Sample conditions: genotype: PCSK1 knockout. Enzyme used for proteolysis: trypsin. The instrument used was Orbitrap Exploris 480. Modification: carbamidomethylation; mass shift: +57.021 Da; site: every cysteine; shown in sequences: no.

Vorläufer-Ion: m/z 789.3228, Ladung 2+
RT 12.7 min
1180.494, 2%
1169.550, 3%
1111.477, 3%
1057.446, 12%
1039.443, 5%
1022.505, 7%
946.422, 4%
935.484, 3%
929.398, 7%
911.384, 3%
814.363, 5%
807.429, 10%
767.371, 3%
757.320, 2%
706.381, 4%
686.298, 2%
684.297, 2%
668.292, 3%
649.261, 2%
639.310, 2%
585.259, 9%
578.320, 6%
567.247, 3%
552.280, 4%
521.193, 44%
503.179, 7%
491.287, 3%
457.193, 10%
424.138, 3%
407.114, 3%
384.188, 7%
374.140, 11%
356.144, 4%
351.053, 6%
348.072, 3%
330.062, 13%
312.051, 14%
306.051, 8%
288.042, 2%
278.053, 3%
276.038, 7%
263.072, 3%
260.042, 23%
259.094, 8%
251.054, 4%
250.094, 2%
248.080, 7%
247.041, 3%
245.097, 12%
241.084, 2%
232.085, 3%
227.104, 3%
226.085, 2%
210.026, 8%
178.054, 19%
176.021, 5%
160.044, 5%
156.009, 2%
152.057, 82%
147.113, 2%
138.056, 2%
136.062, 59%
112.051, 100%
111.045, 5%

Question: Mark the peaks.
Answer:
y4: 521.193
b9: 1057.446
int. PM(ox)E: 374.140
b4: 457.193
b5: 585.259
y2-H2O: 259.094
b8: 929.398
y4-H2O: 503.179
b7: 814.363
b9-H2O: 1039.443
b3: 356.144
b5-H2O: 567.247
b6-H2O: 668.292
b2: 227.104
b8-H2O: 911.384
y3: 424.138
b6: 686.298
y5: 649.261
precursor-CH4SO^2: 757.320

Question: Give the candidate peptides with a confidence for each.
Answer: PEETQTQDQPM(ox)EE, almost certain, 98%

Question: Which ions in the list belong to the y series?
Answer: y3, y4 and y5.

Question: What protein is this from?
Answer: Heat shock protein HSP 90-alpha A2 (HSP90AA2P, Q14568), residues 2 to 14; it is shared, with other genes numbering 1.